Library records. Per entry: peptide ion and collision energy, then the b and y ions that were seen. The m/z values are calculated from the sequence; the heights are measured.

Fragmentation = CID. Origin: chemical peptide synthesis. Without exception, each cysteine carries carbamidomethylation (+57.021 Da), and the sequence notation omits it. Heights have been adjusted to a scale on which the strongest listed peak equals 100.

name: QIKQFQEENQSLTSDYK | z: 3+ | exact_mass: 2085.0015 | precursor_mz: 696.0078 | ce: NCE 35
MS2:
242.150;2 (b2)|256.621;1 (y4(2+))|310.176;61 (y2)|323.190;3 (b5(2+))|
363.687;1 (y6(2+))|370.245;4 (b3)|387.219;12 (b6(2+))|407.203;5 (y7(2+))|
425.203;20 (y3)|451.740;7 (b7(2+))|471.232;4 (y8(2+))|498.303;4 (b4)|
512.235;39 (y4)|516.261;21 (b8(2+))|528.254;9 (y9(2+))|573.283;17 (b9(2+))|
592.775;7 (y10(2+))|613.283;89 (y5)|637.312;71 (b10(2+))|645.372;4 (b5)|
657.296;13 (y11(2+))|680.828;34 (b11(2+))|721.326;9 (y12(2+))|726.367;47 (y6)|
737.370;41 (b12(2+))|773.430;5 (b6)|787.894;10 (b13(2+))|794.860;5 (y13(2+))|
813.399;100 (y7)|831.410;9 (b14(2+))|858.889;10 (y14(2+))|888.924;57 (b15(2+))|
902.473;5 (b7)|922.937;35 (y15(2+))|941.457;29 (y8)|970.455;15 (b16(2+))|
979.479;4 (y16(2+))|1031.516;7 (b8)|1055.500;26 (y9)|1145.559;7 (b9)|
1184.543;8 (y10)|1273.617;1 (b10)|1313.586;2 (y11)

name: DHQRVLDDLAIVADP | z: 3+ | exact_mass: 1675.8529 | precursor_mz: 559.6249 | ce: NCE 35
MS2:
191.079;1 (b3(2+))|231.098;3 (y2)|253.093;1 (b2)|269.130;1 (b4(2+))|
302.135;1 (y3)|375.206;1 (b6(2+))|381.152;1 (b3)|401.203;2 (y4)|
490.233;1 (b8(2+))|514.287;2 (y5)|537.253;3 (b4)|546.775;1 (b9(2+))|
582.294;5 (b10(2+))|585.324;1 (y6)|636.321;1 (b5)|638.836;12 (b11(2+))|
688.370;18 (b12(2+))|698.408;1 (y7)|712.891;1 (y13(2+))|723.889;22 (b13(2+))|
749.405;1 (b6)|781.402;100 (b14(2+))|781.420;100 (y14(2+))|813.435;1 (y8)|
864.432;1 (b7)|928.462;1 (y9)|979.459;1 (b8)|1041.546;1 (y10)|
1092.543;1 (b9)|1163.580;1 (b10)|1276.664;1 (b11)|1296.716;1 (y12)|
1446.770;1 (b13)

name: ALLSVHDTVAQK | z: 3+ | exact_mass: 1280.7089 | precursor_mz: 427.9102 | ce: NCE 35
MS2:
147.113;1 (y1)|173.608;1 (y3(2+))|185.128;14 (b2)|223.142;1 (y4(2+))|
273.666;1 (y5(2+))|275.171;1 (y2)|298.213;3 (b3)|311.190;1 (b6(2+))|
331.179;1 (y6(2+))|346.208;1 (y3)|385.245;1 (b4)|399.709;1 (y7(2+))|
419.227;2 (b8(2+))|445.277;1 (y4)|449.243;2 (y8(2+))|468.761;1 (b9(2+))|
484.313;1 (b5)|492.759;20 (y9(2+))|504.280;1 (b10(2+))|546.325;1 (y5)|
549.301;100 (y10(2+))|568.309;1 (b11(2+))|605.843;4 (y11(2+))|621.372;1 (b6)|
661.352;1 (y6)|736.399;1 (b7)|798.410;1 (y7)|837.446;1 (b8)|
897.479;1 (y8)|936.515;1 (b9)|984.511;1 (y9)|1007.552;1 (b10)

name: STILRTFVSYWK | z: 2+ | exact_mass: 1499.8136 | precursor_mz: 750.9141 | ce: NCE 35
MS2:
302.171;1 (b3)|333.192;22 (y2)|336.706;1 (b6(2+))|410.240;1 (b7(2+))|
415.216;1 (y6(2+))|415.255;1 (b4)|496.255;13 (y3)|503.290;1 (b9(2+))|
543.790;1 (y8(2+))|571.356;9 (b5)|583.287;35 (y4)|600.332;4 (y9(2+))|
656.874;7 (y10(2+))|672.404;4 (b6)|677.861;9 (b11(2+))|682.356;8 (y5)|
707.398;5 (y11(2+))|819.472;8 (b7)|829.424;5 (y6)|918.541;53 (b8)|
930.472;10 (y7)|1005.573;28 (b9)|1086.573;6 (y8)|1168.636;100 (b10)|
1199.657;4 (y9)|1312.741;1 (y10)|1354.715;48 (b11)

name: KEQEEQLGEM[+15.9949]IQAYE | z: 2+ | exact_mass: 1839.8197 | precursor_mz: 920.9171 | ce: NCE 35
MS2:
258.145;1 (b2)|311.124;15 (y2)|382.161;9 (y3)|386.203;3 (b3)|
443.219;1 (b7(2+))|510.219;18 (y4)|515.246;9 (b4)|536.251;1 (b9(2+))|
609.769;4 (b10(2+))|623.304;15 (y5)|644.289;22 (b5)|666.311;5 (b11(2+))|
730.340;21 (b12(2+))|765.859;69 (b13(2+))|770.339;19 (y6)|772.347;34 (b6)|
847.391;100 (b14(2+))|885.431;97 (b7)|899.382;6 (y7)|942.453;13 (b8)|
956.403;36 (y8)|1069.487;32 (y9)|1071.495;46 (b9)|1197.546;19 (y10)|
1218.531;23 (b10)|1326.588;7 (y11)|1331.615;59 (b11)|1455.631;3 (y12)|
1459.673;47 (b12)|1530.710;33 (b13)|1583.689;3 (y13)|1693.774;1 (b14)|
1712.732;1 (y14)